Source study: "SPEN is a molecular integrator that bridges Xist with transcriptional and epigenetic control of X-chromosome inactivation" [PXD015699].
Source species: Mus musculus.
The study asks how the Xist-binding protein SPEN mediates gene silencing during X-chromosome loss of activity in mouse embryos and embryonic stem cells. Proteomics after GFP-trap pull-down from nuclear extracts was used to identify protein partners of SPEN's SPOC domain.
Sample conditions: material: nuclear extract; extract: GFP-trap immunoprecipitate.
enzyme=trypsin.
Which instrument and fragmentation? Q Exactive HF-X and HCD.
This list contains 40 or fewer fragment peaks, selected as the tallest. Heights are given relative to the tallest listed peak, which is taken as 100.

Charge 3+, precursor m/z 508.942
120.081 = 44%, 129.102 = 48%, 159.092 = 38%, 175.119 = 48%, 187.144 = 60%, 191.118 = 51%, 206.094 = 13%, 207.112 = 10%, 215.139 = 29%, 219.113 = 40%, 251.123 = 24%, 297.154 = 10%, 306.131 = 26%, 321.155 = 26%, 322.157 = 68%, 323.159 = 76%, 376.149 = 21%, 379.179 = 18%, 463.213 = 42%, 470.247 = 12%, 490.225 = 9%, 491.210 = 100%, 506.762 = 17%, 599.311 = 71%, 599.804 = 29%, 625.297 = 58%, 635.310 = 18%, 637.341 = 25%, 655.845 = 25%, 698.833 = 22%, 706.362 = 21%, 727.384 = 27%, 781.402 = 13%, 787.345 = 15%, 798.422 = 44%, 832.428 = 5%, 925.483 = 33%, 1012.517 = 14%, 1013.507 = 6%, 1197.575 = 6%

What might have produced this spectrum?
- ITIGQSPTEKGHTR, firm, 99%

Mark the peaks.
175.119 is y1, 187.144 is a2, 215.139 is b2, 470.247 is y4, 506.762 is y9^2, 655.845 is y12^2, 706.362 is y13^2, 727.384 is y6, 781.402 is b8-NH3, 925.483 is y8, 1012.517 is y9

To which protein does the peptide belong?
C-1-tetrahydrofolate synthase, cytoplasmic (Mthfd1, Q922D8), residues 544 to 557.

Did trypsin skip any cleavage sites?
No cut occurred after K10, so the count is 1.

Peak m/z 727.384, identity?
Ion y6 is the peak at m/z 727.384: the last 6 residues (EKGHTR), charge 1+.

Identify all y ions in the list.
y1, y4, y6, y8, y9, y12 and y13.